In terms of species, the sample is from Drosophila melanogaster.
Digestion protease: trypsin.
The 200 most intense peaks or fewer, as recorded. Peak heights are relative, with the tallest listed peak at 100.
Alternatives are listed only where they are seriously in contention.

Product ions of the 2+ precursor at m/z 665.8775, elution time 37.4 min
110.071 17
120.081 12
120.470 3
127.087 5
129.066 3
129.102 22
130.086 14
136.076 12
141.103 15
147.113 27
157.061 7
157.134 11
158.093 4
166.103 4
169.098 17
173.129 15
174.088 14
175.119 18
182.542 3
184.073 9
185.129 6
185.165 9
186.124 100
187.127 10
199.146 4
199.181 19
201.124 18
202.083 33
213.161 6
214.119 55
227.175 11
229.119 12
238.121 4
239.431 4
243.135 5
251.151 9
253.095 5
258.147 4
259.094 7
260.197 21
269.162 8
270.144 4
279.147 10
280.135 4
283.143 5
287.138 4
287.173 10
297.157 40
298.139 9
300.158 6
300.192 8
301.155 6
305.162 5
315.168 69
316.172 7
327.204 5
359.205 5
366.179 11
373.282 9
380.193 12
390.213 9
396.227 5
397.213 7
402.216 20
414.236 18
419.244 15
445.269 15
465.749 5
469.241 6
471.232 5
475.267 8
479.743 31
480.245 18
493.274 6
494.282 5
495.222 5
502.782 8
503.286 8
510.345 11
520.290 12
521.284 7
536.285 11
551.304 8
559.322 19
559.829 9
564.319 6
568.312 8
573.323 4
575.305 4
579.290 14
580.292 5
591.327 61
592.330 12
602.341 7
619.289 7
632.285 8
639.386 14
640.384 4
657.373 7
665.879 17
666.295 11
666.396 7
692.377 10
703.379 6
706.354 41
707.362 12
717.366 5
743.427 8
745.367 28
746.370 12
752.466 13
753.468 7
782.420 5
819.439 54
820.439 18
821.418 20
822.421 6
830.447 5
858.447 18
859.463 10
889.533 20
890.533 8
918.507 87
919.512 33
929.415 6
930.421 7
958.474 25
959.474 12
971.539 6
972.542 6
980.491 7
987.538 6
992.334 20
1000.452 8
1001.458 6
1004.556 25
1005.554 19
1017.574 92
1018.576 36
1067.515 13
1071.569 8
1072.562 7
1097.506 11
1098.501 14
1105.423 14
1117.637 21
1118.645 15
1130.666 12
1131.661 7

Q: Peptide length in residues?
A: 11 residues in total.

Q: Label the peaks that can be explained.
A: 147.113 y1 | 260.197 y2 | 373.282 y3 | 510.345 y4 | 639.386 y5 | 752.466 y6 | 889.533 y7 | 445.269 y7++ | 1004.556 y8 | 502.782 y8++ | 1117.637 y9 | 559.322 y9++ | 214.119 b2 | 327.204 b3 | 579.290 b5 | 692.377 b6 | 821.418 b7 | 958.474 b8 | 479.743 b8++ | 1071.569 b9 | 536.285 b9++ | 129.102 y1-H2O | 130.086 y1-NH3 | 987.538 y8-NH3 | 471.232 b8-NH3++ | 186.124 a2 | 657.373 precursor-NH3++ | 665.879 precursor++ | 366.179 internal IDH | 380.193 internal HIE | 495.222 internal DHIE | 110.071 imm H | 187.127 a2 iso1 | 480.245 b8++ iso1 | 503.286 y8++ iso1 | 580.292 b5 iso1 | 640.384 y5 iso1 | 753.468 y6 iso1 | 822.421 b7 iso1 | 890.533 y7 iso1 | 959.474 b8 iso1 | 1005.554 y8 iso1 | 1118.645 y9 iso1

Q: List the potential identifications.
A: NVIDHIEHLLK
Reliability: very strong, 99%
Alternatives: none found
Likely also present: NSIVVIDATPFR, 2+, precursor 666.37. Ions: 175.119 y1 | 202.083 b2 | 315.168 b3 | 414.236 b4 | 419.244 y3 | 520.290 y4 | 591.327 y5 | 706.354 y6 | 819.439 y7 | 918.507 y8 | 1017.574 y9 | 1130.666 y10